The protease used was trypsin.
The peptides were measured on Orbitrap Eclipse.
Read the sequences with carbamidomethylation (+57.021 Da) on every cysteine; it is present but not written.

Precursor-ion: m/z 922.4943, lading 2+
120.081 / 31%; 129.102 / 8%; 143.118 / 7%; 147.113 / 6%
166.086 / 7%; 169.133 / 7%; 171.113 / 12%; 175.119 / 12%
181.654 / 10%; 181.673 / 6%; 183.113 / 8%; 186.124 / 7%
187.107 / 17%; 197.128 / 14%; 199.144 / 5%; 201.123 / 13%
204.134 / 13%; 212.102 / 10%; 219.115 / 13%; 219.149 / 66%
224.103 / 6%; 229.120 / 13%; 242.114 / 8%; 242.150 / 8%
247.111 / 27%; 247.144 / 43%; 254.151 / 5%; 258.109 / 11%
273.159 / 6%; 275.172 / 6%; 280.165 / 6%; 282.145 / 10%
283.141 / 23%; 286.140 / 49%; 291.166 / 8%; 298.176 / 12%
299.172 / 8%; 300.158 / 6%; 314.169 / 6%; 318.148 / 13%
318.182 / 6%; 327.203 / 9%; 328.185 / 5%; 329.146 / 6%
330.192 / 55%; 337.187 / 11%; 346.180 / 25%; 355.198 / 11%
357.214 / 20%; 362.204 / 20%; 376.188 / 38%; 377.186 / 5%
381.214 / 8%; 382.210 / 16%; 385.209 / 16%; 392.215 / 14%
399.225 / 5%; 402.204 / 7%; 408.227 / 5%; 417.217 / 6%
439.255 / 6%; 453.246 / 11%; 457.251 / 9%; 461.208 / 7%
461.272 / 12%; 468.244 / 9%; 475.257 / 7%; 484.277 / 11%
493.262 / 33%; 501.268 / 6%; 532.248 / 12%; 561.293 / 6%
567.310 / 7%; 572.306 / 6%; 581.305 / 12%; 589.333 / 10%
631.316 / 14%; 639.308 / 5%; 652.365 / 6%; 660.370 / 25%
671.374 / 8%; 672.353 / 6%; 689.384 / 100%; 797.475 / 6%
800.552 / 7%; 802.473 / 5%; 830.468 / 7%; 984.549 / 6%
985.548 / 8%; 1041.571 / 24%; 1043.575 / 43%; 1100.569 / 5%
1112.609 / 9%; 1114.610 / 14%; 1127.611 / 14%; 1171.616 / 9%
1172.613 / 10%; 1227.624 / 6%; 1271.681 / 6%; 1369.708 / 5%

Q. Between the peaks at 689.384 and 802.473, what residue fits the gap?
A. It works out to 113.089, which fits leucine or isoleucine (L/I) (residue mass 113.084).

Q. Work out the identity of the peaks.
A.
- y7, 689.384
- b3, 286.140
- y11, 1043.575
- y5, 493.262
- int. VVM[+15.9949], 346.180
- a4, 357.214
- y2-NH3, 187.107
- b4, 385.209
- y12, 1114.610
- y4, 392.215
- b6, 631.316
- int. M[+15.9949]VA, 318.148
- y2, 204.134
- int. SIP, 298.176
- b2, 171.113
- b5, 484.277
- int. PGSI, 355.198
- y1-H2O, 129.102
- y7-H2O, 671.374
- int. PGS, 242.114
- y3, 291.166
- b6-CH4SO, 567.310
- int. DVVM[+15.9949], 461.208
- y5-H2O, 475.257
- y2-H2O, 186.124
- a2, 143.118
- int. VM[+15.9949]VA, 417.217
- int. DVV, 314.169
- y3-H2O, 273.159
- y7-NH3, 672.353
- int. SIP-H2O, 280.165
- int. PGS-H2O, 224.103
- y1, 147.113
- int. PVTT, 399.225
- y8, 802.473

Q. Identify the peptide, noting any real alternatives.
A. VADVVM[+15.9949]VAPGSIPVTTSGK (almost certain)
Another precursor seems to contribute: FVEVAADAPNAVAQVSAGK, 2+, precursor 922.48. Ions: b2 247.144, y3 275.172, y4 362.204, b3 376.188, y5 461.272, y6 589.333, y7 660.370, y9 830.468, y11 1041.571, y12 1112.609, y15 1369.708